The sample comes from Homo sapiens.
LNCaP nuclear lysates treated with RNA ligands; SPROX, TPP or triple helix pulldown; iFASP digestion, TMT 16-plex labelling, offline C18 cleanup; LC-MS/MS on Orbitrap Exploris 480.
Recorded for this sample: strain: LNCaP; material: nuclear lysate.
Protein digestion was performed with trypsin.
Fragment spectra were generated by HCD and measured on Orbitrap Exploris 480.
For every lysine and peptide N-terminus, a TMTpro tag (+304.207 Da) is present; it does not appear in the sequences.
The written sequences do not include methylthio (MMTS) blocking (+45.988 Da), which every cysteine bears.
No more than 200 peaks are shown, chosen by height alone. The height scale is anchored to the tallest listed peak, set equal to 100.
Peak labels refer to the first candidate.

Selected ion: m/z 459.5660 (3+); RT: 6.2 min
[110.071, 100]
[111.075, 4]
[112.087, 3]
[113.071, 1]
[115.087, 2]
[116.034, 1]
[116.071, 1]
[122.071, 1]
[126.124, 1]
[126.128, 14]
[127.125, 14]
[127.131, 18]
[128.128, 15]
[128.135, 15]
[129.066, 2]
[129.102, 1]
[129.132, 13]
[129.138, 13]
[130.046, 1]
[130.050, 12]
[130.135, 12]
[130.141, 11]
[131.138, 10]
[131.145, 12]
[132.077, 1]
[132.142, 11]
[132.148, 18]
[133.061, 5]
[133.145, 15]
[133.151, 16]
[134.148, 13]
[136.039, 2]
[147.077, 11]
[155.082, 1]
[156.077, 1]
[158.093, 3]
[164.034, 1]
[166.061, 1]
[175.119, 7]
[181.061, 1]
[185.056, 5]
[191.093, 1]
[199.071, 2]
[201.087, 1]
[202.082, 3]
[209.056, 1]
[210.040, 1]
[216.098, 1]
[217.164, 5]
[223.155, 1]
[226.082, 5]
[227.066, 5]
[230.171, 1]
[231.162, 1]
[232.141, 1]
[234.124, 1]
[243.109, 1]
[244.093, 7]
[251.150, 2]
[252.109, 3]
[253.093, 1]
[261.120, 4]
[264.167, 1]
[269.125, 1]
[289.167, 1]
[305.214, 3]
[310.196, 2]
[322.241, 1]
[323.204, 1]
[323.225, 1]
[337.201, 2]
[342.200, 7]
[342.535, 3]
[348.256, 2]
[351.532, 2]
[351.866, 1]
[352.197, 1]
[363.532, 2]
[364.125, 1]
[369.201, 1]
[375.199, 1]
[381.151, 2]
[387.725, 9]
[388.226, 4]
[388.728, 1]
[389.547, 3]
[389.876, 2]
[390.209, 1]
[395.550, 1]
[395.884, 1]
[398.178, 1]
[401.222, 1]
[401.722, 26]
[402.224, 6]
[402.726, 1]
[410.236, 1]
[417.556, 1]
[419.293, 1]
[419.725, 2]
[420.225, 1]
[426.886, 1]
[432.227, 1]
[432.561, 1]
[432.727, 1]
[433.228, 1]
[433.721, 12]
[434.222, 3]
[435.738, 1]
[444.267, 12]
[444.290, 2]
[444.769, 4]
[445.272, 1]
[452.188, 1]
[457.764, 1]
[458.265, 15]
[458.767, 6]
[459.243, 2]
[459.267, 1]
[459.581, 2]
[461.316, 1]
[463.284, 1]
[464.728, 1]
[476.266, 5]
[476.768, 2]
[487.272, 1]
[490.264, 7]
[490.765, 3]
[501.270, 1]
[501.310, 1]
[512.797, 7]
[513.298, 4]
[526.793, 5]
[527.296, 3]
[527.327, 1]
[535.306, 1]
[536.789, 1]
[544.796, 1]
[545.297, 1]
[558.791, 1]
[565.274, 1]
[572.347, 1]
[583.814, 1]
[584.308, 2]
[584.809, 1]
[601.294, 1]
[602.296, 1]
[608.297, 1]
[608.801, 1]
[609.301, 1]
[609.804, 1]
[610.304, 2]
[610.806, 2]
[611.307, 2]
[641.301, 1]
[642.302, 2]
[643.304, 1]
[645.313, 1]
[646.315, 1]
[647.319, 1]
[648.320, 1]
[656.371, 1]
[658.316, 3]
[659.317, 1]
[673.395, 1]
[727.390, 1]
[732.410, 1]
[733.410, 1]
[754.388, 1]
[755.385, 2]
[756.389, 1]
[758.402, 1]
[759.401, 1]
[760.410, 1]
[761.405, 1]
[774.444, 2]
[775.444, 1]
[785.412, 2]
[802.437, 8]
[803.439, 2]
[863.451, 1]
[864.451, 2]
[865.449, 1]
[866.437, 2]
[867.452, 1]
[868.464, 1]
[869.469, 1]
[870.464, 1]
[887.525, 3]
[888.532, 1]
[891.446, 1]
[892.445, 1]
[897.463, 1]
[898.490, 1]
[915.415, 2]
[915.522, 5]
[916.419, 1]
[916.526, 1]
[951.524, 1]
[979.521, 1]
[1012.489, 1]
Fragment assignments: {"147.077": "y1+", "261.120": "y2+", "398.178": "y3+", "461.316": "b1+", "231.162": "b1++", "369.201": "b3++", "866.437": "b4+", "433.721": "b4++", "979.521": "b5+", "490.264": "b5++", "558.791": "b6++", "129.066": "y1-H2O+", "243.109": "y2-H2O+", "244.093": "y2-NH3+", "381.151": "y3-NH3+", "673.395": "b3-CH4SO+", "802.437": "b4-CH4SO+", "915.522": "b5-CH4SO+", "951.524": "a5+", "223.155": "internal LH-CO", "251.150": "internal LH", "252.109": "internal HN", "110.071": "H immonium", "112.087": "R-NH3 immonium", "305.214": "tag ion", "126.124": "reporter ion", "126.128": "reporter ion", "127.125": "reporter ion", "127.131": "reporter ion", "128.128": "reporter ion", "128.135": "reporter ion", "129.132": "reporter ion", "129.138": "reporter ion", "130.135": "reporter ion", "130.141": "reporter ion", "131.138": "reporter ion", "131.145": "reporter ion", "132.142": "reporter ion", "132.148": "reporter ion", "133.145": "reporter ion", "133.151": "reporter ion", "134.148": "reporter ion", "111.075": "H immonium isotope", "434.222": "b4++ isotope", "490.765": "b5++ isotope", "803.439": "b4-CH4SO+ isotope", "916.526": "b5-CH4SO+ isotope"}
What it could be:
  RM[Oxidation]EELHNQ 0.99
Modified residues: oxidation on M2 | Chemical formula: C50[13C]7H94N16[15N]2O19S | Mass error: -5.6 ppm | Explained intensity: 56% | Cleavages seen: 6 of 7 | Cleavage: one end was not made by the enzyme | Residues the ladder does not order: M2-E3